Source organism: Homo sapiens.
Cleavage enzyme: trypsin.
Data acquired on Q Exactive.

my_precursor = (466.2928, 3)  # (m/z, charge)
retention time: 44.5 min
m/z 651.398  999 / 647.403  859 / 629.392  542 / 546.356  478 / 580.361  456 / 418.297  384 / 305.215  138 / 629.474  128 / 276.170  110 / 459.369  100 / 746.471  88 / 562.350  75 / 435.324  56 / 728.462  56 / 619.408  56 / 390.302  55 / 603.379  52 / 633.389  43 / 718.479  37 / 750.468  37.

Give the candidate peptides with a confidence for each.
[TMTpro]-LQTVAEK[TMTpro]
How sure: near certain, 99%
Alternatives: none

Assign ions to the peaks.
{"651.40": "y3", "647.40": "b3", "629.39": "b3-H2O", "546.36": "b2", "580.36": "y2", "418.30": "b1", "305.22": "intact tag", "746.47": "b4", "562.35": "y2-H2O", "728.46": "b4-H2O", "619.41": "a3", "390.30": "a1", "633.39": "y3-H2O", "718.48": "a4", "750.47": "y4"}

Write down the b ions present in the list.
b1, b2, b3 and b4.

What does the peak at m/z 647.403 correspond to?
Peak at m/z 647.403, assigned b3: the first 3 residues (LQT), charge 1+.